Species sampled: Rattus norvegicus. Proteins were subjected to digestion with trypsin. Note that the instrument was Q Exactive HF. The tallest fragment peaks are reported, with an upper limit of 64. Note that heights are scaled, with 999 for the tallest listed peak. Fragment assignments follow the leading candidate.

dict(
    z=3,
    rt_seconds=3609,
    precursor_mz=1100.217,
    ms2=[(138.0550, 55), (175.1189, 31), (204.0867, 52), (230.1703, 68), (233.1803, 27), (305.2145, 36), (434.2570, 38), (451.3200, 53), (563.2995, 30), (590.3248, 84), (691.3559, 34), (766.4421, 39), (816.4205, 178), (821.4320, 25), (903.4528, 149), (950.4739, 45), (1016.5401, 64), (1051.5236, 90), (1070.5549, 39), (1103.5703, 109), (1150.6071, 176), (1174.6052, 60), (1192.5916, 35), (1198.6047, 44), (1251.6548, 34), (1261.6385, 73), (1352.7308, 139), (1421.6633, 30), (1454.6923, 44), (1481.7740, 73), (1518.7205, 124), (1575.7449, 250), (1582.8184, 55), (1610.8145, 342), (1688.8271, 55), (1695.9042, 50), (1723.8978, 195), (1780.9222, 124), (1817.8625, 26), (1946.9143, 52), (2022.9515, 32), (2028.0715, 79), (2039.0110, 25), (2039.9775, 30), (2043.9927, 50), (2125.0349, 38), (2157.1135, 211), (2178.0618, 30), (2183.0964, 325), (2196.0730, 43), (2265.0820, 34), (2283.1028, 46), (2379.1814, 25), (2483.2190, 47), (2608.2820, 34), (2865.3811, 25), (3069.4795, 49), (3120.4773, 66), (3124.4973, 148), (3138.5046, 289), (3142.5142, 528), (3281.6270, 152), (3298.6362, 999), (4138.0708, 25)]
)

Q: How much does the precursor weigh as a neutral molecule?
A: 3297.629 Da, i.e. (m/z − 1.00728) × 3.

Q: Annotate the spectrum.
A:
y1: 175.1189
y6: 590.3248
y8: 816.4205
y9: 903.4528
y10: 1016.5401
y11: 1103.5703
y12: 1174.6052
y13: 1261.6385
y14: 1421.6633
y15: 1518.7205
y16: 1575.7449
y17: 1688.8271
y18: 1817.8625
y19: 1946.9143
y23: 2608.2820
y25: 2865.3811
b1: 434.2570
b2: 563.2995
b3: 691.3559
b7: 1352.7308
b8: 1481.7740
b9: 1610.8145
b10: 1723.8978
b11: 1780.9222
b14: 2125.0349
b15: 2196.0730
b16: 2283.1028
b17++: 1198.6047
b18: 2483.2190
b25: 3124.4973
b15-H2O: 2178.0618
b16-H2O: 2265.0820
b17-NH3: 2379.1814
a9: 1582.8184
a10: 1695.9042
precursor: 3298.6362
cleaved tag: 305.2145

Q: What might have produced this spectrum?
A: [TMTpro]-EEQGK[TMTpro]GDEEIGPC[Carbamidomethyl]SASLSPEGTGVTR (confidence 99%)